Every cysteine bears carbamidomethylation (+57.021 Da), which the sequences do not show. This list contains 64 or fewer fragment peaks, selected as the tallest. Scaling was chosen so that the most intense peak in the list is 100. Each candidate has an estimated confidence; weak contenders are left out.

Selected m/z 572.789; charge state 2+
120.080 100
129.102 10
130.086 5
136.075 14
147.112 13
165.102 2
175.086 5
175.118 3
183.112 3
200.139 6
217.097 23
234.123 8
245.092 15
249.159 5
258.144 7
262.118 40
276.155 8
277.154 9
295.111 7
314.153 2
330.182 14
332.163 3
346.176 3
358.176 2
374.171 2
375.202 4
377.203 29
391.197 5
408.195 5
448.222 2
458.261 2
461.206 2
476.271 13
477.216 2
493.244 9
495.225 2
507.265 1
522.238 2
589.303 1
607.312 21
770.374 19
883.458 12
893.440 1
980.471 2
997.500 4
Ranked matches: {"FNLYMVTEK": "high, 99%"}
Modified residues: none
Chemical formula: C53H81N11O15S
Share of listed intensity explained: 83%
Bonds covered: 8 of 8
Protein: Intraflagellar transport protein 81 homolog (IFT81, Q8WYA0)
Position in protein: 272-280
Taxon: Homo sapiens
Measured neutral mass: 1143.563 Da
Order not fixed by the main ion series: none
Assignments: imm(F) = 120.080, y1-H2O+ = 129.102, y1-NH3+ = 130.086, imm(Y) = 136.075, y1+ = 147.112, a2+ = 234.123, b2-NH3+ = 245.092, int(LY-CO) = 249.159, y2-H2O+ = 258.144, b2+ = 262.118, y2+ = 276.155, int(LY) = 277.154, int(YM) = 295.111, int(MVT-H2O) = 314.153, int(MVT) = 332.163, b3-NH3+ = 358.176, b3+ = 375.202, y3+ = 377.203, int(NLY) = 391.197, int(LYM) = 408.195, y4-H2O+ = 458.261, int(MVTE) = 461.206, y4+ = 476.271, int(YMVT) = 495.225, int(LYMV) = 507.265, int(NLYM) = 522.238, y5-H2O+ = 589.303, y5+ = 607.312, y6+ = 770.374, y7+ = 883.458, y8+ = 997.500

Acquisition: Species in the dataset: Homo sapiens and Mus musculus. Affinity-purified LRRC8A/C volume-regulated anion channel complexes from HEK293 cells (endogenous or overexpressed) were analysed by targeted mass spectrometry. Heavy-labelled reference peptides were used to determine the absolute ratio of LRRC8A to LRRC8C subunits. Proteins were subjected to digestion with trypsin. Analysis was carried out on Orbitrap Exploris 480.